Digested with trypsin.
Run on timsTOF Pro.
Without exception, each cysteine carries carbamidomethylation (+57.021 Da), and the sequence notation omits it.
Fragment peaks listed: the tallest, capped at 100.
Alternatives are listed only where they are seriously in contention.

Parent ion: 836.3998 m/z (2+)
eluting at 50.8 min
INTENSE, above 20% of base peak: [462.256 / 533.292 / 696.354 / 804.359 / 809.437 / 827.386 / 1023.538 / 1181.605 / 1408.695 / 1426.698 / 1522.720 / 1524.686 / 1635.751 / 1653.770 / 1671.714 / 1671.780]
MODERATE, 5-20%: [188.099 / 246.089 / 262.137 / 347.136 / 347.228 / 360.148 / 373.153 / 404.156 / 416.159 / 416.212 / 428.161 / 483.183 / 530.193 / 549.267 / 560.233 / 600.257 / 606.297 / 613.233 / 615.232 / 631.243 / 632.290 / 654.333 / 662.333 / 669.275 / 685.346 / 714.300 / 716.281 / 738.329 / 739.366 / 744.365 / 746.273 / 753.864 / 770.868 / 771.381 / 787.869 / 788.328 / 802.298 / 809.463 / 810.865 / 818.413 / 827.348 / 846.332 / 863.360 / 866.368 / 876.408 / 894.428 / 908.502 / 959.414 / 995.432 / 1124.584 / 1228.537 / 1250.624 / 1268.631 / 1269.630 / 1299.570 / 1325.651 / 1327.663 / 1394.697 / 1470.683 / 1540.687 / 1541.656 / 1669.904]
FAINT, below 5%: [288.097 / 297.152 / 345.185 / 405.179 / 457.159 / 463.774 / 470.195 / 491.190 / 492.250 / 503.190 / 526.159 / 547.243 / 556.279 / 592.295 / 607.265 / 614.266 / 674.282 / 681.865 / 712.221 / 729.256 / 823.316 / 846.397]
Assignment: MNTGSGTDVIYADSLK - secure
Molecular formula: C70H114N18O27S
Calculated monoisotopic mass: 1670.7822 Da
Precursor mass error: +1.7 ppm
Intensity explained: 51%
Bonds covered: 13 of 15
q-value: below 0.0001
Measured neutral mass: 1670.785 Da
Residues the ladder does not order: S14-K16
Assigned peaks: b2 at 246.089 | b3 at 347.136 | y3 at 347.228 | internal NTGS at 360.148 | b4 at 404.156 | y4 at 462.256 | b5 at 491.190 | b6-H2O at 530.193 | y5 at 533.292 | b7-H2O at 631.243 | y13-H2O^2+ at 654.333 | y6 at 696.354 | b8-H2O at 746.273 | y15^2+ at 770.868 | y7 at 809.437 | precursor-H2O^2+ at 827.386 | b9-NH3 at 846.332 | b9 at 863.360 | y8 at 908.502 | b10-NH3 at 959.414 | y9 at 1023.538 | y10 at 1124.584 | y11 at 1181.605 | y12-H2O at 1250.624 | y12 at 1268.631 | y12 13C at 1269.630 | y13 at 1325.651 | y14-H2O at 1408.695 | y14 at 1426.698 | y15-H2O at 1522.720 | precursor at 1671.780
Apparently also in the isolation window: M(ox)PQASFQEMGGMVDK/2 at m/z 836.36, with y2 at 262.137 | b3 at 373.153 | y4 at 492.250 | y5 at 549.267 | y8 at 866.368 | y11 at 1228.537 | y12 at 1299.570 | y14 at 1524.686